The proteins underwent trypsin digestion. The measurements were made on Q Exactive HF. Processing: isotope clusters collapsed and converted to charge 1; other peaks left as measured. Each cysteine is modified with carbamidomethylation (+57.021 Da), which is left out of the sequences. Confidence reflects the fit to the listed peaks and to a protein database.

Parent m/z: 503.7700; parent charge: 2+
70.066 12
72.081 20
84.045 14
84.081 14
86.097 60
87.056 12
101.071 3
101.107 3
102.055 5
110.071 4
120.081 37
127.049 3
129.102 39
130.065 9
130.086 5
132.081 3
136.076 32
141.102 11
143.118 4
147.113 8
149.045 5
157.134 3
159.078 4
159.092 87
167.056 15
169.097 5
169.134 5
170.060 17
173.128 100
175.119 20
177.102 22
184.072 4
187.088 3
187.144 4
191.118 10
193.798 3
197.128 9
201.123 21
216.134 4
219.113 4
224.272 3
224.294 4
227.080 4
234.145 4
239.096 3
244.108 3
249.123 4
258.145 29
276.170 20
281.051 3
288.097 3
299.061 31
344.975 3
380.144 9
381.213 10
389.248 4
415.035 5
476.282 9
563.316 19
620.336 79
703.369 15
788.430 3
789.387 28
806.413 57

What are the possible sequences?
1) SLWGSSLTR, 99%

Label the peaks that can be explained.
m/z 86.097: imm(L/I)
m/z 159.092: imm(W)
m/z 173.128: a2
m/z 175.119: y1
m/z 201.123: b2
m/z 244.108: int(WG)
m/z 276.170: y2
m/z 389.248: y3
m/z 476.282: y4
m/z 563.316: y5
m/z 620.336: y6
m/z 789.387: y7-NH3
m/z 806.413: y7

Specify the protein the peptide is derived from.
beta-glucosidase (BJF96_g5342, A0A2J8EEB1), residues 389 to 397; it is shared, with other genes numbering 1.

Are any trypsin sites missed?
None were missed.